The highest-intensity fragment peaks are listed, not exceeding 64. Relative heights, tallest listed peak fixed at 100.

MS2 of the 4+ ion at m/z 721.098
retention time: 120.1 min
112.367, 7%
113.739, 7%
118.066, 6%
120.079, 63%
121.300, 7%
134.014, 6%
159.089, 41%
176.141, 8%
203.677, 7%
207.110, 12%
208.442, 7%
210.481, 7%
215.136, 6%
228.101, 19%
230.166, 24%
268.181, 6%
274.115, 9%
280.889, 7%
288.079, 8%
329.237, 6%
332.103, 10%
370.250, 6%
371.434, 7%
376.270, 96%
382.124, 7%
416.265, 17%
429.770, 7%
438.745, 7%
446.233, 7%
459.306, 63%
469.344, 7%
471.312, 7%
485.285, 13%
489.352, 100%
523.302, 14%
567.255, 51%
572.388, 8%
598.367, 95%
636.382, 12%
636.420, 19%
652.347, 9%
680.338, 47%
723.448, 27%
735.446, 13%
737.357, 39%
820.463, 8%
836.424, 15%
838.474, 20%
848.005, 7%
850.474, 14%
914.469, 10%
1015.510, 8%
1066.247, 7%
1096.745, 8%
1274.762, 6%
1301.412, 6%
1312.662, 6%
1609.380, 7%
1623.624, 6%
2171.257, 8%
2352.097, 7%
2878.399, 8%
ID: (+229.16)-VSC(+47.98)LGVTDDGM(+15.99)AVATGSWDSFLK(+229.16)
How sure: favoured, 75%
Runners-up: (+229.16)-VSC(+47.98)LGVTDDGMAVATGSW(+15.99)DSFLK(+229.16) - outside chance, 15%
Observed mass: 2880.363 Da
Labelled peaks under the best match:
imm F 120.079
imm W 159.089
whole tag 230.166
int SW 274.115
int DDG 288.079
b1+ 329.237
int TDD 332.103
y1+ 376.270
b2+ 416.265
y2+ 489.352
b3+ 567.255
y3+ 636.420
a4+ 652.347
b4+ 680.338
y4+ 723.448
b5+ 737.357
y5-H2O+ 820.463
b6+ 836.424
y5+ 838.474

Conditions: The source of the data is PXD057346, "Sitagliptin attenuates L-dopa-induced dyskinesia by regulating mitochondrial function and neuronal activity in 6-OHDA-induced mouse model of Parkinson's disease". Organism of origin: Mus musculus. The sample: run type: fraction series; material: striatum; mixed conditions: vehicle + L-dopa and sitagliptin + L-dopa; fraction: fraction 01. Proteolysis was carried out with trypsin. MS2 spectra: HCD, acquired on Orbitrap Exploris 240.